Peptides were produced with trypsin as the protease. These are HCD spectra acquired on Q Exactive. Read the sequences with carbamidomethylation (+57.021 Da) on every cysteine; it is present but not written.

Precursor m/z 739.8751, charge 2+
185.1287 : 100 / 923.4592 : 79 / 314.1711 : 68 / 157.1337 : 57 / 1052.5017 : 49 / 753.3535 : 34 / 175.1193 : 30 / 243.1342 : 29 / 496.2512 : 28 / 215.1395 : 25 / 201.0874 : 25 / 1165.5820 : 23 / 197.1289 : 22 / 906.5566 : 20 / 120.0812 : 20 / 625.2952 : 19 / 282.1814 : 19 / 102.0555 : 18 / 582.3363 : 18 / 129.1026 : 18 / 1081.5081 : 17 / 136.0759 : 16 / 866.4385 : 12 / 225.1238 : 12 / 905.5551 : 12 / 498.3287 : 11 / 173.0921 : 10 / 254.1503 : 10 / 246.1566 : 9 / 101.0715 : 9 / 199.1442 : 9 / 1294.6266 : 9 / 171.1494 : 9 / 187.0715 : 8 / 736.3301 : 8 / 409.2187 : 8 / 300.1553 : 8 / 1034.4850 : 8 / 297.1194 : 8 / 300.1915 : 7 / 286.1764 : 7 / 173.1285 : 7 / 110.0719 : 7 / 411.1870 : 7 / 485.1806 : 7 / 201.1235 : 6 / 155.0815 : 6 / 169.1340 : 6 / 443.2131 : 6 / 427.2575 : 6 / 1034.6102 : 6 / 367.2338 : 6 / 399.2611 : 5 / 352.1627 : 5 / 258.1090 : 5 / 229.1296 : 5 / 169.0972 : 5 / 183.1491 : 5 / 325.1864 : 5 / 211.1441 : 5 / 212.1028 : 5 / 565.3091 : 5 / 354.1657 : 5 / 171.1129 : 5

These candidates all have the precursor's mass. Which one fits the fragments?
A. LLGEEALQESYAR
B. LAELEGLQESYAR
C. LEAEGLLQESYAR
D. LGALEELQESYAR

Selected: B, LAELEGLQESYAR. Count the b and y ions that match: 7 for A, 14 for B, 11 for C and 8 for D.

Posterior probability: 0.99
Peak identities: 185.13 b2; 923.46 y8; 314.17 b3; 157.13 a2; 1052.50 y9; 753.35 y6; 175.12 y1; 243.13 int EL; 496.25 y4; 215.14 int EL-28; 201.09 int AE; 1165.58 y10; 625.30 y5; 102.06 imm. E; 136.08 imm. Y; 866.44 y7; 225.12 int EL-18; 173.09 int AE-28; 246.16 y2; 101.07 imm. Q; 1294.63 y11; 187.07 int EG; 736.33 y6-17; 409.22 y3; 300.16 int LEG; 1034.49 y9-18; 286.18 a3; 443.21 int AELE; 427.26 b4; 399.26 a4; 258.11 int QE; 229.13 y2-17; 171.11 int GL